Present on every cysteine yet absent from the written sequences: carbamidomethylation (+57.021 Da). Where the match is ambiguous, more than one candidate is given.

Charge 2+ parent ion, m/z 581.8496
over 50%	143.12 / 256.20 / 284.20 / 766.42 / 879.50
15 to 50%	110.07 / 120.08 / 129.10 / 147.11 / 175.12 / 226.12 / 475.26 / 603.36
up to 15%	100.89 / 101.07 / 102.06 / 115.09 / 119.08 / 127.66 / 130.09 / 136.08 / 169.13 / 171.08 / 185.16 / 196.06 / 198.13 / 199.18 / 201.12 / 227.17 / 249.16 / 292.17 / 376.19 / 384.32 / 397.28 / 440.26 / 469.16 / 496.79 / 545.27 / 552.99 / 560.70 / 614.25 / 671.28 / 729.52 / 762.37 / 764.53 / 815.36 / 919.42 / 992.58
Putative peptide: VAILGYRSVGK
Confidence in the match: fairly high, 90%
Elemental formula: C53H91N15O14 | Calculated mass: 1161.6870 Da | Precursor error: -2.0 ppm | Explained intensity: 67% | Bonds covered: 4 of 10 | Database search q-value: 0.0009 | Observed mass: 1161.685 Da | Order taken from the database: V1-A2, G5-G10
Peaks accounted for: 129.10 = y1-H2O | 130.09 = y1-NH3 | 136.08 = imm. Y | 143.12 = a2 | 147.11 = y1 | 199.18 = int(IL-CO) | 227.17 = int(IL) | 256.20 = a3 | 284.20 = b3 | 397.28 = b4 | 440.26 = y8 2+ | 496.79 = y9 2+ | 766.42 = y7 | 879.50 = y8 | 992.58 = y9

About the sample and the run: Taxon: Mus musculus. Recorded for this sample: strain: E14 embryonic stem cells; material: nuclear extract; genotype: endogenous N-terminal FLAG-HA-tagged Kat6b; treatment: FLAG affinity purification, bait KAT6B; extract: anti-FLAG pull-down eluate, in-gel trypsin digest. Cleaved with trypsin. MS/MS on Orbitrap Fusion Lumos, fragmentation by HCD.